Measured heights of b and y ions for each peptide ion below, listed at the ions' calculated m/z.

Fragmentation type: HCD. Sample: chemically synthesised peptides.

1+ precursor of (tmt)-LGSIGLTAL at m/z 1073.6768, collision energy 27
| 343.254 | 240 | b1+
| 400.276 | 130 | b2+
| 487.308 | 350 | b3+
| 600.392 | 659 | b4+
| 657.413 | 380 | b5+
| 770.497 | 999 | b6+
| 871.545 | 949 | b7+
| 942.582 | 859 | b8+

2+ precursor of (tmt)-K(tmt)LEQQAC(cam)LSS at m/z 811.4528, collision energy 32
| 193.082 | 30 | y2+
| 306.166 | 10 | y3+
| 466.197 | 20 | y4+
| 543.340 | 370 | b5++
| 578.858 | 450 | b6++
| 587.428 | 50 | b1+
| 658.873 | 999 | b7++
| 700.512 | 30 | b2+
| 715.416 | 340 | b8++
| 758.932 | 250 | b9++
| 829.555 | 60 | b3+
| 957.613 | 60 | b4+
| 1085.672 | 80 | b5+
| 1156.709 | 80 | b6+
| 1316.740 | 20 | b7+

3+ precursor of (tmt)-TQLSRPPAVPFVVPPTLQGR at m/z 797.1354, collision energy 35
| 175.119 | 154 | y1+
| 331.218 | 77 | b1+
| 336.195 | 38 | y6++
| 384.722 | 230 | y7++
| 408.250 | 115 | b5++
| 459.276 | 77 | b2+
| 540.822 | 154 | b8++
| 572.361 | 77 | b3+
| 590.356 | 230 | b9++
| 638.882 | 77 | b10++
| 659.393 | 77 | b4+
| 671.383 | 154 | y6+
| 712.417 | 384 | b11++
| 761.951 | 653 | b12++
| 768.436 | 999 | y7+
| 787.956 | 115 | y15++
| 811.485 | 577 | b13++
| 815.494 | 77 | b5+
| 867.505 | 230 | y8+
| 966.065 | 38 | y18++
| 966.573 | 192 | y9+
| 1030.094 | 77 | y19++
| 1080.636 | 154 | b8+
| 1108.144 | 77 | b19++
| 1113.641 | 77 | y10+
| 1179.705 | 115 | b9+
| 1210.694 | 500 | y11+
| 1309.763 | 38 | y12+
| 1423.826 | 38 | b11+
| 1574.905 | 192 | y15+
| 1621.963 | 77 | b13+

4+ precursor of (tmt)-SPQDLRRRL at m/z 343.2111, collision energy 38
| 200.807 | 270 | y4+++
| 222.656 | 50 | y3++
| 238.501 | 669 | y5+++
| 276.844 | 10 | y6+++
| 288.203 | 70 | y2+
| 300.706 | 80 | y4++
| 317.202 | 999 | b1+
| 351.881 | 30 | y8+++
| 357.248 | 60 | y5++
| 414.762 | 30 | y6++
| 444.304 | 20 | y3+
| 478.791 | 20 | y7++
| 527.317 | 20 | y8++
| 541.817 | 10 | b7++
| 542.314 | 40 | b3+
| 657.341 | 120 | b4+

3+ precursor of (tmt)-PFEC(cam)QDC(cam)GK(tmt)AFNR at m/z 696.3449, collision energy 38
| 175.119 | 420 | y1+
| 289.162 | 80 | y2+
| 327.223 | 10 | b1+
| 432.766 | 30 | y5++
| 436.230 | 80 | y3+
| 461.277 | 70 | y6++
| 474.291 | 190 | b2+
| 507.267 | 110 | y4+
| 541.292 | 999 | y7++
| 598.806 | 50 | y8++
| 603.334 | 340 | b3+
| 662.835 | 30 | y9++
| 742.850 | 140 | y10++
| 763.365 | 100 | b4+
| 790.884 | 100 | b9++
| 807.372 | 70 | y11++
| 826.402 | 90 | b10++
| 880.906 | 50 | y12++
| 891.423 | 50 | b5+
| 899.936 | 30 | b11++
| 921.547 | 30 | y6+
| 956.958 | 260 | b12++
| 1006.450 | 260 | b6+
| 1081.577 | 80 | y7+
| 1166.481 | 10 | b7+
| 1196.604 | 20 | y8+
| 1223.502 | 20 | b8+
| 1324.663 | 10 | y9+
| 1484.694 | 20 | y10+

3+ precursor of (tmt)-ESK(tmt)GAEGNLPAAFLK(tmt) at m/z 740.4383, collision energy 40
| 359.213 | 110 | b1+
| 376.276 | 360 | y1+
| 402.255 | 30 | b3++
| 430.766 | 30 | b4++
| 438.281 | 20 | y6++
| 446.245 | 20 | b2+
| 466.284 | 50 | b5++
| 489.360 | 250 | y2+
| 530.806 | 150 | b6++
| 559.316 | 140 | b7++
| 616.338 | 999 | b8++
| 636.428 | 220 | y3+
| 672.880 | 240 | b9++
| 707.465 | 210 | y4+
| 721.406 | 40 | b10++
| 756.925 | 90 | b11++
| 778.502 | 150 | y5+
| 792.443 | 40 | b12++
| 803.503 | 20 | b3+
| 860.524 | 20 | b4+
| 875.555 | 400 | y6+
| 931.561 | 40 | b5+
| 988.639 | 20 | y7+
| 1060.604 | 40 | b6+
| 1117.625 | 30 | b7+
| 1231.668 | 200 | b8+
| 1344.752 | 40 | b9+

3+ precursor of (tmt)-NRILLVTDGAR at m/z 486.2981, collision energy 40
| 175.119 | 440 | y1+
| 246.156 | 20 | y2+
| 250.661 | 290 | b2++
| 303.178 | 999 | y3+
| 307.203 | 60 | b3++
| 344.213 | 30 | b1+
| 363.745 | 170 | b4++
| 418.204 | 240 | y4+
| 420.287 | 210 | b5++
| 469.821 | 170 | b6++
| 500.314 | 20 | b2+
| 519.252 | 330 | y5+
| 520.345 | 130 | b7++
| 577.858 | 569 | b8++
| 606.369 | 220 | b9++
| 618.321 | 200 | y6+
| 641.888 | 90 | b10++
| 726.482 | 40 | b4+
| 731.405 | 140 | y7+
| 839.566 | 70 | b5+
| 844.489 | 70 | y8+
| 938.635 | 20 | b6+
| 957.573 | 40 | y9+